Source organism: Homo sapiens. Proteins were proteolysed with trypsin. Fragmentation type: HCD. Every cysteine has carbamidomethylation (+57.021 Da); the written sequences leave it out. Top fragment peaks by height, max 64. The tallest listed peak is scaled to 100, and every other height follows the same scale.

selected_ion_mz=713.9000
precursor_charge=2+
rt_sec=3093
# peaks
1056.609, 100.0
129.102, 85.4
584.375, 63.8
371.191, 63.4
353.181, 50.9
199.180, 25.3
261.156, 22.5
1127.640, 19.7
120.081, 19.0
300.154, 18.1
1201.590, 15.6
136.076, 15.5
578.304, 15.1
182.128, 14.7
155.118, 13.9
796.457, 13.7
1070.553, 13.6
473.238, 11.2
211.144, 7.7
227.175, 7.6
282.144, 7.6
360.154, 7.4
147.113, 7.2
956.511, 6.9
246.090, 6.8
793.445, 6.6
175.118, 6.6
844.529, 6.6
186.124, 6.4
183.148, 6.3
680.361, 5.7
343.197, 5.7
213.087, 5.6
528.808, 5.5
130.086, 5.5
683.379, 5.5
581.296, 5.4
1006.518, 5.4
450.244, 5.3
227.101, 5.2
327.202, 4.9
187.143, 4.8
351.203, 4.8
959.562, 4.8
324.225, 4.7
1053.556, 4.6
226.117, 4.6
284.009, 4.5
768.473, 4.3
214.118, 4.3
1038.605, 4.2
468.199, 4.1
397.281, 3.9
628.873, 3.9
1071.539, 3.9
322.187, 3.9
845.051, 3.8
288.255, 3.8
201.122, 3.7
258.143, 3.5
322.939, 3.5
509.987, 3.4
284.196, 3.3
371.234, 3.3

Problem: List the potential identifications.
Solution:
1) [+42.0106]-EKAPDFLPLLNK (prob. 99%)

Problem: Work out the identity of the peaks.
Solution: 1056.609 [y9], 129.102 [y1-H2O], 584.375 [y5], 371.191 [b3], 353.181 [b3-H2O], 199.180 [internal LL-CO], 261.156 [y2], 1127.640 [y10], 120.081 [F immonium], 300.154 [b2], 473.238 [internal PDFL], 211.144 [internal LP], 227.175 [internal LL], 282.144 [b2-H2O], 360.154 [internal PDF], 147.113 [y1], 844.529 [y7], 183.148 [internal LP-CO], 343.197 [a3], 213.087 [internal PD], 528.808 [y9++], 130.086 [y1-NH3], 683.379 [internal PDFLPL], 959.562 [y8], 324.225 [internal LPL], 1053.556 [b9], 1038.605 [y9-H2O]

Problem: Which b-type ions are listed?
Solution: b2, b3 and b9.